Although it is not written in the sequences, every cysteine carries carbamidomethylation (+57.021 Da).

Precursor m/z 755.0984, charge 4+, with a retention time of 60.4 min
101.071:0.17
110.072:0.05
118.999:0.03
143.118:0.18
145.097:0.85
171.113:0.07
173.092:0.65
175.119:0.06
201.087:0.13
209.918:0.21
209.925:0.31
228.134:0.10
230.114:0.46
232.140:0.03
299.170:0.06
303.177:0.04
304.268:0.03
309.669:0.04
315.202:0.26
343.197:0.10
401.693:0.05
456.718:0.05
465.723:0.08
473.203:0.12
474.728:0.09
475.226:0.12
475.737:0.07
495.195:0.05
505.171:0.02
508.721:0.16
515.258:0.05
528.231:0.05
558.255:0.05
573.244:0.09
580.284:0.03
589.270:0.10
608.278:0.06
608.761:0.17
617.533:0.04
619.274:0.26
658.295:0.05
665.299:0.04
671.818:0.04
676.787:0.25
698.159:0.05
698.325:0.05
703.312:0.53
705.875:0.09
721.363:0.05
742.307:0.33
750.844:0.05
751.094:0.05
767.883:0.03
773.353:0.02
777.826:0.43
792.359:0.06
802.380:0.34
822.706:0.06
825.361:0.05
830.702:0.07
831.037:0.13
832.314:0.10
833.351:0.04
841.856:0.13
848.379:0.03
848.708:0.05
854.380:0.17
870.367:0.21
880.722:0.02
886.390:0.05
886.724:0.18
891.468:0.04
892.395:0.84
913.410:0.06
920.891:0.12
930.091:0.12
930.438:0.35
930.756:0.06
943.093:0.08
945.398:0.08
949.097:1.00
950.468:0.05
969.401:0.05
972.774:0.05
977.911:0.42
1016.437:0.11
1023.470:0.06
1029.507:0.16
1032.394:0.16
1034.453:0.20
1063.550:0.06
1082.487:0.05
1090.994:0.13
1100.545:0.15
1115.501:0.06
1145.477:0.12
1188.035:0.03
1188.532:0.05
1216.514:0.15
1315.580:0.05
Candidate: TAGINADGHLINTGQAMDSSDNSERTGER, probability 0.99
Mass error: +3.5 ppm; Explained intensity: 64%; Source protein: Transcription factor Sp3 (SP3, Q02447); Taxon: Homo sapiens
Fragment ions:
y1 +R	175.12
y5^2	309.67
y8^2 +NSE	474.73
y11^2 +SSD	619.27
y12^2 +D	676.79
y13^2 +M	742.31
y14^2 +A	777.83
y15^2 +Q	841.86
y16^2 +G	870.37
y17^2 +T	920.89
y18^2 +N	977.91
y19^2 +I	1034.45
y20^2 +L	1090.99
y21^3 +H	773.35
y22^2 +G	1188.04
y22^3	792.36
y23^3 +D	830.70
y24^3 +A	854.38
y25^3 +N	892.40
y26^3 +I	930.09
y27^3 +G	949.10
y28^3 +A	972.77
b2 +TA	173.09
b3 +G	230.11
b4 +I	343.20
b10	950.47
b10^2	475.74
b11 +I	1063.55
b16^2	767.88
y8-H2O	930.44
y8-H2O^2	465.72
y18-NH3^2	969.40
y20-NH3^2	1082.49
a2	145.10
a4	315.20
p-NH3^4	750.84
GI-CO internal	143.12
GI internal	171.11
IN internal	228.13
INA internal	299.17
immonium Q	101.07
immonium H	110.07
p-NH3^4 M+1	751.09
y23^3 M+1	831.04
y22^2 M+1	1188.53

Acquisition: The sample analysed here came from Homo sapiens. Experimental condition: strain: U2OS; material: cells; extract: SUMO-modified peptides enriched; method: Q Exactive HF, unfractionated; fraction: unfractionated. Precursor fragmentation: HCD.